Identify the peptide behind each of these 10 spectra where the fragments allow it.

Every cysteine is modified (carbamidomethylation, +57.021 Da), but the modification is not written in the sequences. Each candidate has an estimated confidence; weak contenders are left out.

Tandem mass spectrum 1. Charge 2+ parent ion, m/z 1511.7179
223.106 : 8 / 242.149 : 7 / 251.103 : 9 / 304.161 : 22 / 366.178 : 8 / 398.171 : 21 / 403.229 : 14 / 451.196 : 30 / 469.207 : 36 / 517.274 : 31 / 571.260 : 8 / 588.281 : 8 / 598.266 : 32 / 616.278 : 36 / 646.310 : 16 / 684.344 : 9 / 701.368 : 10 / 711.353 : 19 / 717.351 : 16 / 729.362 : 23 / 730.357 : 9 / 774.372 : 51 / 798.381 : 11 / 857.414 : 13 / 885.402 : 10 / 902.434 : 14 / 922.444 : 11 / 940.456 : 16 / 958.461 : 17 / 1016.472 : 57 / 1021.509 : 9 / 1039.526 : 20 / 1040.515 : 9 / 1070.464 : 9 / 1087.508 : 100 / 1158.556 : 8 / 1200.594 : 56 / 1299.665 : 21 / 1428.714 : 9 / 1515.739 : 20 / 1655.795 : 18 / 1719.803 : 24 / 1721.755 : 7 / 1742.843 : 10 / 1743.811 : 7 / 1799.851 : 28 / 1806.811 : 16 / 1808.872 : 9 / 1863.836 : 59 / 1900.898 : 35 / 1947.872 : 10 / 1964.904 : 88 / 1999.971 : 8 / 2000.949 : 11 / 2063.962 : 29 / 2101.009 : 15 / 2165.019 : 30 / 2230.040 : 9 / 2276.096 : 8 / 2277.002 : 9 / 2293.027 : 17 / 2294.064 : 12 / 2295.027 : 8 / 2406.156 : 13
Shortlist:
1. SYFAFLQTVTGSGM(ox)SEVIANQGAENVER picked at isotope +1	very high, 99%
Modified residues: oxidation on M14; Source protein: Exportin-T (XPOT, O43592); Organism: Homo sapiens
Interpreted peaks: a2 223.106; internal-LQ 242.149; b2 251.103; y2 304.161; internal-FAF 366.178; b3 398.171; y3 403.229; b4-H2O 451.196; b4 469.207; y4 517.274; a5 588.281; b5-H2O 598.266; b5 616.278; y5 646.310; a6 701.368; b6-H2O 711.353; y6 717.351; b6 729.362; b6 iso1 730.357; y7 774.372; b7 857.414; y8-NH3 885.402; y8 902.434; b8-H2O 940.456; b8 958.461; y9 1016.472; b9-H2O 1039.526; b9-NH3 1040.515; y10-NH3 1070.464; y10 1087.508; b10 1158.556; y11 1200.594; y12 1299.665; y13 1428.714; y14 1515.739; y16-CH4SO 1655.795; y16 1719.803; y17-CH4SO 1742.843; y18-CH4SO 1799.851; y17 1806.811; y18 1863.836; y19-CH4SO 1900.898; y19-NH3 1947.872; y19 1964.904; y20-CH4SO 1999.971; y20-CH4SO iso1 2000.949; y20 2063.962; y21-CH4SO 2101.009; y21 2165.019; b21-H2O 2230.040; y22 2293.027; y22 iso1 2294.064; y23 2406.156

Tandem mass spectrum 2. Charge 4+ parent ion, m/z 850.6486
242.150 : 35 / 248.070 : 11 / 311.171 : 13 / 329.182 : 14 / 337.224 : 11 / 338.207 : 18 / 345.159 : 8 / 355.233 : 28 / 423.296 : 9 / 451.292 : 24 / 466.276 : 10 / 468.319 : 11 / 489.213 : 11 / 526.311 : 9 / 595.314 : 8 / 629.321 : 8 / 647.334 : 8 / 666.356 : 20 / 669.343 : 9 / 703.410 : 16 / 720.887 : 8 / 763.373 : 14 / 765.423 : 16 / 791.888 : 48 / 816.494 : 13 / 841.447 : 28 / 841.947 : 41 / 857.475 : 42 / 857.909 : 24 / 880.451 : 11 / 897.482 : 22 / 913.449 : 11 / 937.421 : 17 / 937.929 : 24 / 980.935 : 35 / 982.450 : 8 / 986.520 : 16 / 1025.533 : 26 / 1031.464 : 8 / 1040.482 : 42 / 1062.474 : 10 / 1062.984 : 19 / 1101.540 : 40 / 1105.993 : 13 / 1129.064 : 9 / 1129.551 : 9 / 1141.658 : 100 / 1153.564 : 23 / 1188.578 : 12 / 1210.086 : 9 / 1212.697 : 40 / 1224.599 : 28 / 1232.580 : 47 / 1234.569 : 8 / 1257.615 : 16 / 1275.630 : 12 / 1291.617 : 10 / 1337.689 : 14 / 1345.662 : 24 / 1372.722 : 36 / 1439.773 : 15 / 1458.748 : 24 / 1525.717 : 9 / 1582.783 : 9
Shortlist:
1. LIYEHLQQYSYSCMGGMLAICDVAEYRK picked at isotope +1	very high, 99%
Modified residues: only the fixed ones; Source protein: Exocyst complex component 5 (EXOC5, O00471); Organism: Homo sapiens
Interpreted peaks: internal-AIC 345.159; y3 466.276; y4 595.314; b10-H2O²⁺ 629.321; y5 666.356; y11²⁺ 669.343; b12²⁺ 763.373; y6 765.423; y14²⁺ 791.888; y7 880.451; b7 897.482; b15²⁺ 937.421; b15²⁺ iso1 937.929; y17²⁺ 980.935; b8 1025.533; b17²⁺ 1031.464; y8 1040.482; y18²⁺ 1062.474; y18²⁺ iso1 1062.984; y19²⁺ 1105.993; y9 1153.564; b9 1188.578; y10 1224.599; b10-H2O 1257.615; b10 1275.630; y11 1337.689; b12 1525.717; y14 1582.783

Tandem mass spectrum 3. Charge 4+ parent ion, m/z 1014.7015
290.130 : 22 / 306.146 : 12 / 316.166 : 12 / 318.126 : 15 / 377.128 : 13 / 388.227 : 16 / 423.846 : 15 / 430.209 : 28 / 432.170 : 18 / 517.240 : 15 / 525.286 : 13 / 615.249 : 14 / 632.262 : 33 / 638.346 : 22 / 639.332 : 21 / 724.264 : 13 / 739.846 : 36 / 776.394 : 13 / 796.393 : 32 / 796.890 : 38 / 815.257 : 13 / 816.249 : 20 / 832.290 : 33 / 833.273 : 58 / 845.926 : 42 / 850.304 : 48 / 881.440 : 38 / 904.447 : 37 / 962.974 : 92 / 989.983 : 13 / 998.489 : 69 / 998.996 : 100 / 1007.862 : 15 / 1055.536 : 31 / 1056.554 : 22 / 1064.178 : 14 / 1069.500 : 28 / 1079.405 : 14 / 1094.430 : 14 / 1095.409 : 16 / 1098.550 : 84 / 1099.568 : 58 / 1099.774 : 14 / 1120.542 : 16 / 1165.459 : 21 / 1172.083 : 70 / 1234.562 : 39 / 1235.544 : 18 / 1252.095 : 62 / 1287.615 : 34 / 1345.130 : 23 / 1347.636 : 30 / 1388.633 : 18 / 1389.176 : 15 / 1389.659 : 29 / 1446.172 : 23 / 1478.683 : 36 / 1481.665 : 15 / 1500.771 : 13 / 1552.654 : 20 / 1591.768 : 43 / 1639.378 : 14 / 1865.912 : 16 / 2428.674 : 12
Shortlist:
1. WMNCNGSPFANSDACFSLAYAVIMLNTDQHNHNVR picked at isotope +1	high, 90%
2. WMNCNGSPFAN(deam)SDACFSLAYAVIMLNTDQHNHNVR	very low, 10%
A deamidated peptide is hard to tell from a heavier isotope of the unmodified one.
Modified residues: only the fixed ones; Source protein: Golgi-specific brefeldin A-resistance guanine nucleotide exchange factor 1 (GBF1, Q92538); Organism: Homo sapiens
Interpreted peaks (best match): a2 290.130; internal-AYA 306.146; internal-PFA 316.166; b2 318.126; y3 388.227; internal-PFAN 430.209; b3 432.170; internal-PFANS 517.240; y4 525.286; internal-PFANSD 632.262; y5 639.332; y12²⁺ 739.846; y6 776.394; y13²⁺ 796.393; y13²⁺ iso1 796.890; b7-H2O 832.290; b7-NH3 833.273; y14²⁺ 845.926; b7 850.304; y15²⁺ 881.440; y7 904.447; y16²⁺ 962.974; y17-NH3²⁺ 989.983; y17²⁺ 998.489; y17²⁺ iso1 998.996; b9 1094.430; y19²⁺ 1098.550; b10 1165.459; y20²⁺ 1172.083; y10 1234.562; y21²⁺ 1252.095; y22²⁺ 1287.615; y23²⁺ 1345.130; y11 1347.636; y24²⁺ 1388.633; y12 1478.683; y13 1591.768

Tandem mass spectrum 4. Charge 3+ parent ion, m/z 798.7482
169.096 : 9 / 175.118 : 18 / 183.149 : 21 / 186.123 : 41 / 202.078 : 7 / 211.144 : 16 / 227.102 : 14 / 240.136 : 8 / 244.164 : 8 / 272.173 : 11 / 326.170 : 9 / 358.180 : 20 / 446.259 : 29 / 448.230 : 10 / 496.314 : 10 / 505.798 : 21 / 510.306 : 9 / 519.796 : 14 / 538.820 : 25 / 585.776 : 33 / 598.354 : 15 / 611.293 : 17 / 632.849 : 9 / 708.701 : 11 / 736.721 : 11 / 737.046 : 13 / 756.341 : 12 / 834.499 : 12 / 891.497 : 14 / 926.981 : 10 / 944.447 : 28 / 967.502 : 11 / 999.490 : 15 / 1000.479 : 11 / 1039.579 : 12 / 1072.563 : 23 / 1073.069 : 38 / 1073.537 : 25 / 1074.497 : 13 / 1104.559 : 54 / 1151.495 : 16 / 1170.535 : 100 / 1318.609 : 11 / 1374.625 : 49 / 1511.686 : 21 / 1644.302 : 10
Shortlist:
1. GKPLM(ox)LLLHGFPEFWYSWR picked at isotope +1	very high, 99%
Modified residues: oxidation on M5; Source protein: Epoxide hydrolase 4 (EPHX4, Q8IUS5); Organism: Homo sapiens
Interpreted peaks: b2-NH3 169.096; y1 175.118; internal-PL-CO 183.149; b2 186.123; internal-PL 211.144; internal-PE 227.102; internal-PLM(ox) 358.180; y3 448.230; b9²⁺ 510.306; b10²⁺ 538.820; y8²⁺ 585.776; y4 611.293; y11²⁺ 756.341; y6 944.447; y15-CH4SO²⁺ 967.502; y15²⁺ 999.490; y17-CH4SO²⁺ 1072.563; y17-CH4SO²⁺ iso1 1073.069; y17²⁺ 1104.559; y8 1170.535; y10 1374.625; y11 1511.686

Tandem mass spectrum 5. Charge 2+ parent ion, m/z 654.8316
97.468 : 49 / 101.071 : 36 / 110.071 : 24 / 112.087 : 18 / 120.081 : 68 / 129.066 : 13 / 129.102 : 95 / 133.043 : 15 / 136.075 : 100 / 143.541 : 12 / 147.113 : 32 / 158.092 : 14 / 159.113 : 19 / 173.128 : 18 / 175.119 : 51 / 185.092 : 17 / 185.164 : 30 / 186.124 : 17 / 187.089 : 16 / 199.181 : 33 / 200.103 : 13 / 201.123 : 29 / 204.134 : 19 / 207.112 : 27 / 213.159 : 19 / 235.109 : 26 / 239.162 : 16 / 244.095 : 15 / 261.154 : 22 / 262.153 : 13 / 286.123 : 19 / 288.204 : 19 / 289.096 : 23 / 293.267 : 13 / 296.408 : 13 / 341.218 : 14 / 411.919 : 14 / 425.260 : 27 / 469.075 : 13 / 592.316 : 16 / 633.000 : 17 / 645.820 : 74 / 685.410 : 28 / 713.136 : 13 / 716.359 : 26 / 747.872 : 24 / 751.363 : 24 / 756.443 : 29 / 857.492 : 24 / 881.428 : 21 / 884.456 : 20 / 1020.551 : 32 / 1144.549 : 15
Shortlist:
1. QCYTAFLHLR	very high, 99%
Modified residues: only the fixed ones; Source protein: Phosphatidylinositol 3-kinase catalytic subunit type 3 (PIK3C3, Q8NEB9); Organism: Homo sapiens
Interpreted peaks: a1 101.071; imm(H) 110.071; imm(R-NH3) 112.087; imm(F) 120.081; imm(C(cam)) 133.043; imm(Y) 136.075; y1-NH3 158.092; y1 175.119; y2 288.204; b2 289.096; y3 425.260; p-H2O²⁺ 645.820; y5 685.410; y6 756.443; y7 857.492; y8 1020.551

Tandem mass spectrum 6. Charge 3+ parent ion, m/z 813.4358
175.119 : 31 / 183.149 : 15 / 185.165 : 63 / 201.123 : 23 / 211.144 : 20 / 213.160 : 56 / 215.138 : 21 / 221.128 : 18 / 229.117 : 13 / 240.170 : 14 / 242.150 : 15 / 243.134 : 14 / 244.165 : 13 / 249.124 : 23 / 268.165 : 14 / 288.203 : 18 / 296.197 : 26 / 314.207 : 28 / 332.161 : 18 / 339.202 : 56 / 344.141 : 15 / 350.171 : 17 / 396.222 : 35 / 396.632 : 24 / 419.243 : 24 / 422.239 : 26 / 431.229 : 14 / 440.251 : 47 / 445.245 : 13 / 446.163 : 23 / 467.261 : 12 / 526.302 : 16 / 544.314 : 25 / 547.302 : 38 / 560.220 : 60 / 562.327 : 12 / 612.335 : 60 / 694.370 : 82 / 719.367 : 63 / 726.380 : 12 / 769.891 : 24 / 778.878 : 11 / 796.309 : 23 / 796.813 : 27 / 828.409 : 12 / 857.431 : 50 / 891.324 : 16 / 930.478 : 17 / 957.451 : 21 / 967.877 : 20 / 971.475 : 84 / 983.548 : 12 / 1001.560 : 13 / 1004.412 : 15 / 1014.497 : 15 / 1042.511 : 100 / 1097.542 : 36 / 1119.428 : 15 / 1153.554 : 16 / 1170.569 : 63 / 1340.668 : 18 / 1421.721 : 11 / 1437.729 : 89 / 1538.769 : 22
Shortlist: unassigned

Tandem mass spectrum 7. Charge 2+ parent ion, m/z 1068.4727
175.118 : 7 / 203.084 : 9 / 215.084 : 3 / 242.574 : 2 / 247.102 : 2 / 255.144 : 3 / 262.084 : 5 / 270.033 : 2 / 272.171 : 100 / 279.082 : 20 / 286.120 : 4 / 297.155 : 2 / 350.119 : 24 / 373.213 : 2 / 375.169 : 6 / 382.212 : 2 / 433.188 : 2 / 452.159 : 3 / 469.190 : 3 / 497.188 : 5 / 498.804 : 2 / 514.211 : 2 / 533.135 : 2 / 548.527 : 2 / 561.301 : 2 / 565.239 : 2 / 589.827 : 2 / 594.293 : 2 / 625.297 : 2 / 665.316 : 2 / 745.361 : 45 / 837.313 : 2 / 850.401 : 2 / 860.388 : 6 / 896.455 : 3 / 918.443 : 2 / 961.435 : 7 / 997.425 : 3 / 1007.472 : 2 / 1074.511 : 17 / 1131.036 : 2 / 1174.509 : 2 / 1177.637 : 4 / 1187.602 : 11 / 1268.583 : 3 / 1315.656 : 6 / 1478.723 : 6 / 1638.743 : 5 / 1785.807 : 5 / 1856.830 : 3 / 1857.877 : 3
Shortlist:
1. M(ox)MAFCYQILTDPNFDPR picked at isotope +1	low, 55%
2. MM(ox)AFCYQILTDPNFDPR picked at isotope +1	low, 45%
The peaks do not settle the modification site.
Source protein: Importin-8 (IPO8, O15397); Organism: Homo sapiens
Interpreted peaks (best match): y1 175.118; internal-MA 203.084; b2-CH4SO 215.084; y2-NH3 255.144; y2 272.171; b2 279.082; b3-CH4SO 286.120; b3 350.119; b4-CH4SO 433.188; internal-CYQ 452.159; a4 469.190; b4 497.188; internal-CYQI 565.239; y6 745.361; y7 860.388; y8 961.435; b8-CH4SO 997.425; y9 1074.511; b9 1174.509; y10 1187.602; y11 1315.656; y12 1478.723; y13 1638.743; y14 1785.807

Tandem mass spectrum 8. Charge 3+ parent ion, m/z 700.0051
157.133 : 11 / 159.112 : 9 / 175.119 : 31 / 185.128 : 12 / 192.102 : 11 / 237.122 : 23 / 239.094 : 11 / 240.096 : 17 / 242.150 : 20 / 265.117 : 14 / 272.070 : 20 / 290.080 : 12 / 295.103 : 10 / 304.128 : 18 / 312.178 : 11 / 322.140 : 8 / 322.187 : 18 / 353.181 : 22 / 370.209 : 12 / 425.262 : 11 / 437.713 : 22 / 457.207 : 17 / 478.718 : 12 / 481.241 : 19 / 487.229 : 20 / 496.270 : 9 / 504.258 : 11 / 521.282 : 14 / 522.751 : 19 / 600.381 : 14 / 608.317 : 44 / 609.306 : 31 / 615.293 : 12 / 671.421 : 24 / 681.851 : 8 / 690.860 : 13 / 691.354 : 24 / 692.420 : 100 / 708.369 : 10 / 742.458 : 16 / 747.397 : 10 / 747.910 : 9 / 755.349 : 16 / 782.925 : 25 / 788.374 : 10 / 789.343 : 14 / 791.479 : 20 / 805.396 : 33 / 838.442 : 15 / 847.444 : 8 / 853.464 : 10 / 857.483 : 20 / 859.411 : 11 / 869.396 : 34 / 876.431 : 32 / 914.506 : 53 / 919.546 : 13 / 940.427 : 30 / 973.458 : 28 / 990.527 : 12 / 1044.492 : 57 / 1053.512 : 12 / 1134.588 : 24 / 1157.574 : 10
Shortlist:
1. YLHTNCLAALANM(ox)SAQFR picked at isotope +1	very high, 99%
Modified residues: oxidation on M13; Source protein: Dymeclin (DYM, Q7RTS9); Organism: Homo sapiens
Interpreted peaks: y1 175.119; y2 322.187; internal-ALAN 370.209; b8-NH3²⁺ 478.718; b8²⁺ 487.229; y4-NH3 504.258; y4 521.282; b9²⁺ 522.751; y5 608.317; y6-CH4SO 691.354; y6 755.349; b6 789.343; y7-CH4SO 805.396; y7 869.396; y8-CH4SO 876.431; y8 940.427; b8 973.458; b9 1044.492; y9 1053.512; b10 1157.574

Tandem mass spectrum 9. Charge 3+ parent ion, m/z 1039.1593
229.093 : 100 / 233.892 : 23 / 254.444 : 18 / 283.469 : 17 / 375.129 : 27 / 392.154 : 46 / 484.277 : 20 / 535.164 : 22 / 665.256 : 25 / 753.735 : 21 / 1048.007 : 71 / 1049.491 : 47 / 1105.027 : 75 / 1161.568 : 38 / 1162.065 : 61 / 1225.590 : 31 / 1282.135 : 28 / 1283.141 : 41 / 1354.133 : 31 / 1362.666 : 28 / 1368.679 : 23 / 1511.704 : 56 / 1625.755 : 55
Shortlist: no peptide assigned

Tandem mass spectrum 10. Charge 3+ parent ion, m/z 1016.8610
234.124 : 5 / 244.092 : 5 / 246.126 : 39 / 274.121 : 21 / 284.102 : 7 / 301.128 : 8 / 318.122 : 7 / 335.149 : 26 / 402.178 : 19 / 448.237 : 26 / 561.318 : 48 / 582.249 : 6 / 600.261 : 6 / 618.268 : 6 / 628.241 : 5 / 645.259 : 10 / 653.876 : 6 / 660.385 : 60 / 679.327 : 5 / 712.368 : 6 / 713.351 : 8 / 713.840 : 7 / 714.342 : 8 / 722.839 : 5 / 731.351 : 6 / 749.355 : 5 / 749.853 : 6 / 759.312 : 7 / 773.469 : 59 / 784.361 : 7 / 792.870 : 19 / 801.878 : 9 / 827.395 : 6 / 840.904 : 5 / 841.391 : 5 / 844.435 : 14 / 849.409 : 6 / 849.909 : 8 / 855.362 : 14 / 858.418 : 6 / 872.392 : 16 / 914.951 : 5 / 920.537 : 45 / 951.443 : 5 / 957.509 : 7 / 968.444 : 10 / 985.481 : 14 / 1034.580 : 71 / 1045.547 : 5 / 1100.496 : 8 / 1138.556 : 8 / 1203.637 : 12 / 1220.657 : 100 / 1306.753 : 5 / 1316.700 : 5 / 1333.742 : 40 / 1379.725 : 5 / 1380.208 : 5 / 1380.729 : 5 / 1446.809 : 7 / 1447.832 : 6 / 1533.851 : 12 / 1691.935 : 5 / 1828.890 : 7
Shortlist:
1. CLQNENLIDKESASLLWNFIVLLCR	very high, 99%
Modified residues: only the fixed ones; Source protein: Protein transport protein Sec16A (SEC16A, O15027); Organism: Homo sapiens
Interpreted peaks: internal-NE 244.092; a2 246.126; b2 274.121; internal-WN 301.128; y2-NH3 318.122; y2 335.149; b3 402.178; y3 448.237; y4 561.318; b5-NH3 628.241; b5 645.259; y5 660.385; b11²⁺ 679.327; b12-H2O²⁺ 713.840; b12-NH3²⁺ 714.342; b12²⁺ 722.839; b13-H2O²⁺ 749.355; b13-NH3²⁺ 749.853; b6 759.312; y6 773.469; b14-H2O²⁺ 792.870; b14²⁺ 801.878; b15-H2O²⁺ 849.409; b15-NH3²⁺ 849.909; b7-NH3 855.362; b15²⁺ 858.418; b7 872.392; b16²⁺ 914.951; y7 920.537; b8-NH3 968.444; b8 985.481; y8 1034.580; b9 1100.496; b19²⁺ 1138.556; y9-NH3 1203.637; y9 1220.657; y10-NH3 1316.700; y10 1333.742; y23-NH3²⁺ 1379.725; y23-NH3²⁺ iso1 1380.208; y23-NH3²⁺ iso2 1380.729; y11 1446.809; y11 iso1 1447.832; y12 1533.851; y14 1691.935; b16 1828.890

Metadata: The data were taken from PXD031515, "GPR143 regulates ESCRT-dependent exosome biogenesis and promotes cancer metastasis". organism=Homo sapiens. Mass spectrometer used: Q Exactive.